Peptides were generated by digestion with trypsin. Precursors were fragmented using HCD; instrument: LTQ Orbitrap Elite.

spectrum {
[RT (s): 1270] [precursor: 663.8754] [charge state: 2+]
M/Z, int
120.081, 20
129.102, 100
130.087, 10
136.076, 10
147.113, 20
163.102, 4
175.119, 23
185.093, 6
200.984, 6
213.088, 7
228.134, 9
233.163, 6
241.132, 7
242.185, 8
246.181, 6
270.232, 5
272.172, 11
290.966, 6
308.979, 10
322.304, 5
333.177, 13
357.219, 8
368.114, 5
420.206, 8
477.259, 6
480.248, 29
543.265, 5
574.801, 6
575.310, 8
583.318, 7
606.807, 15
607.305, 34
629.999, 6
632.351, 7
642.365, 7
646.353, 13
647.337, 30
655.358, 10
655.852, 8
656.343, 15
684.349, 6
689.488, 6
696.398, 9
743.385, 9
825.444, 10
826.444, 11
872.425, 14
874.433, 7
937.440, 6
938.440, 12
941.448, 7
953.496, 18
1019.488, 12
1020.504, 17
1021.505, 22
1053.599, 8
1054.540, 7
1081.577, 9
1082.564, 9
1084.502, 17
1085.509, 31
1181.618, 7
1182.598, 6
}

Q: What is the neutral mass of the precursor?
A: (m/z − 1.00728) × 2 = 1325.736 Da.

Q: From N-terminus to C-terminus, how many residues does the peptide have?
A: 11 residues.

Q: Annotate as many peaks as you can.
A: 129.102 (y1-H2O), 147.113 (y1), 953.496 (b8), 130.087 (y1-NH3), 655.358 (prec-NH3++), 825.444 (b7), 696.398 (b6), 1081.577 (b9), 357.219 (b3), 241.132 (b2-NH3), 583.318 (b5), 477.259 (b8++), 246.181 (y2)

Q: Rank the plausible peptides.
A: TRVPELEQQVK (confidence 99%)

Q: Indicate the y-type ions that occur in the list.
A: y1 and y2.